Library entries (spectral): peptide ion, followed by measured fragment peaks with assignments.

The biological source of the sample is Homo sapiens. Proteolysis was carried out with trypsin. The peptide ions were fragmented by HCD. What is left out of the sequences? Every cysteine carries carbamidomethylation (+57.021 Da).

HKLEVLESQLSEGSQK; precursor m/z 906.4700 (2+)
[110.071,100.0] = imm H
[129.102,73.4] = y1-H2O
[147.112,13.7] = y1
[155.092,7.2]
[227.102,8.1]
[248.150,36.9] = b2-H2O
[258.144,13.8] = y2-NH3
[266.160,72.9] = b2
[275.170,6.9] = y2
[361.233,33.4] = b3-H2O
[362.201,10.0] = y3
[373.207,51.7]
[379.245,21.1] = b3
[399.222,6.6]
[419.223,36.0] = y4
[508.286,23.2] = b4
[548.266,19.9] = y5
[579.359,7.9] = a5
[607.355,30.5] = b5
[616.321,22.6]
[626.330,28.5]
[635.298,45.1] = y6
[720.439,19.4] = b6
[732.879,58.9]
[748.382,20.8] = y7
[837.946,24.2] = y15²⁺
[849.479,17.0] = b7
[876.440,8.3] = y8
[884.433,7.1]
[897.470,21.2] = precursor-H2O²⁺
[963.471,36.1] = y9
[1064.570,8.0] = b9
[1092.512,35.4] = y10
[1177.650,9.3] = b10
[1205.596,40.9] = y11
[1233.639,9.0]
[1251.652,17.0]
[1304.665,27.7] = y12
[1433.706,27.1] = y13
[1546.791,63.0] = y14
ID confidence: good

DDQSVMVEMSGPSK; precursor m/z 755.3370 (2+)
[101.072,40.7] = imm Q
[110.072,22.0]
[120.082,11.6]
[129.103,24.7] = y1-H2O
[130.087,11.9] = y1-NH3
[136.076,16.8]
[147.114,27.0] = y1
[175.120,22.1]
[198.089,17.0] = int. QS-H2O
[199.182,13.6]
[201.124,16.7]
[203.067,12.4] = a2
[216.099,15.3] = int. QS
[231.062,26.7] = b2
[248.090,16.5]
[254.152,11.5]
[316.115,24.7]
[331.198,15.6] = y3
[353.183,13.4]
[359.121,22.8] = b3
[387.154,18.1]
[388.220,27.6] = y4
[395.195,15.8]
[424.222,18.2]
[428.145,52.6] = b4-H2O
[446.156,21.1] = b4
[475.254,25.0] = y5
[495.259,14.0]
[527.211,18.9] = b5-H2O
[606.297,22.3] = y6
[735.338,33.4] = y7
[834.403,39.4] = y8
[835.418,16.4]
[965.447,100.0] = y9
[967.442,17.7]
[1009.471,17.3]
[1064.519,29.8] = y10
[1065.507,20.0]
[1151.549,37.4] = y11
[1153.540,12.0]
ID confidence: firm

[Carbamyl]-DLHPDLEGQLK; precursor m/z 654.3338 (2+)
[101.071,3.3] = imm Q
[110.072,100.0] = imm H
[120.081,4.9]
[129.102,17.7] = y1-H2O
[130.086,10.0] = y1-NH3
[136.076,7.1]
[147.113,14.0] = y1
[166.061,5.4]
[175.119,5.8]
[185.093,2.6] = int. PD-CO
[186.087,3.4] = int. GQ
[201.124,3.1]
[213.086,3.5] = int. PD
[223.155,4.1] = int. LH-CO
[234.124,3.5]
[235.120,2.9] = int. HP
[251.150,10.3] = int. LH
[260.196,5.3] = y2
[294.182,1.3]
[326.172,1.4] = int. PDL
[348.167,1.3]
[363.176,1.5]
[366.178,4.8]
[381.186,6.4] = a3
[409.180,9.3] = b3
[445.277,10.0] = y4
[455.213,3.9] = int. PDLE
[509.768,4.1] = y9-H2O²⁺
[518.776,3.6] = y9²⁺
[519.272,3.7] = y9²⁺ isotope
[529.264,3.8]
[574.320,1.5] = y5
[640.292,8.5] = int. PDLEGQ
[687.400,5.6] = y6
[725.376,1.4]
[753.376,1.4]
[802.428,3.8] = y7
[882.456,3.1] = y8-NH3
[899.481,34.5] = y8
[1048.449,1.3] = b9
ID confidence: firm

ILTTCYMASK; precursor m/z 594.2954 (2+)
[102.056,4.7]
[104.053,24.5] = imm M
[120.081,4.4]
[129.103,13.8] = y1-H2O
[130.087,6.0] = y1-NH3
[133.044,4.7] = imm C(cam)
[136.076,15.6] = imm Y
[137.117,20.8]
[146.064,11.8]
[155.128,11.3]
[181.139,4.2]
[199.055,5.2]
[199.181,91.8] = a2
[203.103,6.1] = int. TT
[227.176,41.5] = b2
[234.125,5.6]
[234.146,5.6] = y2
[249.160,17.4]
[254.195,23.8]
[277.155,9.4]
[305.182,12.9] = y3
[436.225,13.0] = y4
[472.201,4.5] = y8-H2O²⁺
[538.805,11.7]
[574.325,10.0]
[574.826,11.7]
[578.313,5.7]
[585.291,14.7] = precursor-H2O²⁺
[599.288,12.9] = y5
[638.351,15.1]
[695.861,12.5]
[699.853,4.8]
[759.319,30.4] = y6
[796.419,5.3]
[860.365,27.4] = y7
[961.232,4.2]
[961.415,100.0] = y8
[971.387,4.5]
[1074.500,21.9] = y9
[1076.499,5.0]
ID confidence: firm

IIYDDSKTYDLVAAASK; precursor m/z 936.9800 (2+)
[129.102,24.9] = y1-H2O
[130.087,8.2] = y1-NH3
[136.076,16.1] = imm Y
[147.113,17.8] = y1
[199.181,70.1] = a2
[216.134,14.6] = y2-H2O
[227.176,46.3] = b2
[234.145,45.5] = y2
[305.182,46.0] = y3
[376.219,32.2] = y4
[394.125,15.9] = int. YDD
[447.256,57.1] = y5
[481.157,9.1] = int. YDDS
[546.328,17.4] = y6
[620.297,13.8] = b5
[627.340,12.2] = y12²⁺
[659.408,27.8] = y7
[664.828,4.3]
[684.860,15.5] = y13²⁺
[707.324,8.1] = b6
[713.862,10.3] = b12²⁺
[742.361,15.4] = y14²⁺
[749.380,7.8] = b13²⁺
[774.429,10.2] = y8
[814.896,8.8] = y15-H2O²⁺
[823.899,100.0] = y15²⁺
[835.419,4.2] = b7
[880.448,25.3] = y16²⁺
[927.981,19.0] = precursor-H2O²⁺
[1038.547,44.7] = y10
[1101.489,9.1]
[1166.632,14.2] = y11
[1214.559,20.1] = b10
[1253.676,25.9] = y12
[1327.647,9.6] = b11
[1342.640,4.7]
[1368.704,17.3] = y13
[1426.717,4.7] = b12
[1483.726,16.1] = y14
[1646.799,30.9] = y15
ID confidence: firm